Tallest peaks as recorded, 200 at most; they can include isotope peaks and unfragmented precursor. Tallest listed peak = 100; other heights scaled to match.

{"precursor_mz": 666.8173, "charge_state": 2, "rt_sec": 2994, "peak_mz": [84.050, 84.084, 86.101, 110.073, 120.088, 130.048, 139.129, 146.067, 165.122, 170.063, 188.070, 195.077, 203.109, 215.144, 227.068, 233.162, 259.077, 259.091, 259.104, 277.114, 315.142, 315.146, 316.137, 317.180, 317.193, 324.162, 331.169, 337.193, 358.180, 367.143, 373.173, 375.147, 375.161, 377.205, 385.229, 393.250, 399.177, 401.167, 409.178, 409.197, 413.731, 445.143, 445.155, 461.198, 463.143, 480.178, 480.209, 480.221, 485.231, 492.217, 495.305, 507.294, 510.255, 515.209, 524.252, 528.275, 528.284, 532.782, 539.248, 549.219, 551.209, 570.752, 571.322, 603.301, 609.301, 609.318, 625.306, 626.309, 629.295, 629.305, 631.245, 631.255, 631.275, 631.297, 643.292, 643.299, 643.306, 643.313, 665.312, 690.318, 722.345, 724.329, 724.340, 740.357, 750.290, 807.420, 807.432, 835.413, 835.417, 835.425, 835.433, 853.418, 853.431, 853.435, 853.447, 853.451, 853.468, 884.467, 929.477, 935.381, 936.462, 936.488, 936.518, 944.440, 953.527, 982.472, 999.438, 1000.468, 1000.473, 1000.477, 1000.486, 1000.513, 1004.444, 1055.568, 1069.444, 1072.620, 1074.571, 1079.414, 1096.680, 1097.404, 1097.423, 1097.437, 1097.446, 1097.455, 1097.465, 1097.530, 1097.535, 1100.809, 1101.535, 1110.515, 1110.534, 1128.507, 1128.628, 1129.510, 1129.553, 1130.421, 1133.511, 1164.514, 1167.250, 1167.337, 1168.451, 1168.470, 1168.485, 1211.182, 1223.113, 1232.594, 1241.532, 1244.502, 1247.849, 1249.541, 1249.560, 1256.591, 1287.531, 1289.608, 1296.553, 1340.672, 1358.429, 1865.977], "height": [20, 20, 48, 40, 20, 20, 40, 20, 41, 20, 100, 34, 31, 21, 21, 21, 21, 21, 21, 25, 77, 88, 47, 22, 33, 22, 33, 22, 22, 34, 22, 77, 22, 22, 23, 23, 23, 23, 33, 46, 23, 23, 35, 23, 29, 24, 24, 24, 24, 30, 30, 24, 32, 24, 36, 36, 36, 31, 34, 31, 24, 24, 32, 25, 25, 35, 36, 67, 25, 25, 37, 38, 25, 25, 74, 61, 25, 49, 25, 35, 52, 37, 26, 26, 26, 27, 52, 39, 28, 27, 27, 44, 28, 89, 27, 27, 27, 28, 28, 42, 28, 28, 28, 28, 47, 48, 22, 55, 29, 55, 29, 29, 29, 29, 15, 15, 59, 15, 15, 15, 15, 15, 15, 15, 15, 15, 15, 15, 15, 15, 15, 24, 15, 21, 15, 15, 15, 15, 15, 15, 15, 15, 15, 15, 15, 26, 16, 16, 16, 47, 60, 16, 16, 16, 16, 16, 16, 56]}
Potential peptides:
* EEIRDPLM[Oxidation]QW (very likely)
Mods: oxidation on M8; Elemental formula: C58H89N15O19S; Calculated monoisotopic mass: 1331.6180 Da; Protein: Biotin--protein ligase (HLCS, P50747); Location: 393-402
Peaks accounted for: 690.318 [y_5], 259.091 [b_2], 528.275 [b_4], 643.306 [b_5], 740.357 [b_6], 853.447 [b_7], 1000.477 [b_8], 315.146 [y_2-H2O], 944.440 [y_7-NH3], 625.306 [b_5-H2O], 722.345 [b_6-H2O], 835.433 [b_7-H2O], 982.472 [b_8-H2O], 1110.534 [b_9-H2O]

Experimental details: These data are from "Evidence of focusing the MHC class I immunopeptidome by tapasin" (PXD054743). The sample originates from Homo sapiens. The study asks whether the peptide-editing chaperone tapasin focuses the MHC class I peptide repertoire toward high-affinity ligands. MHC class I peptides were eluted from 721.220 cells engineered to express tapasin and one of three closely related allomorphs: HLA-B*44:02 (tapasin dependent), HLA-B*44:05 (tapasin independent) or HLA-B*44:05 W147A (tapasin dependent). The peptides of each line were fractionated into pools and analysed by mass spectrometry. Conditions of this sample: strain: LCL 721.220; material: B-lymphoblast cell line; genotype: HLA-B*44:05 with tapasin; extract: MHC class I immunoaffinity purified peptides, acid eluted; fraction: 1. The peptides under study were measured in the absence of a protease digestion step. The instrument was TripleTOF 5600.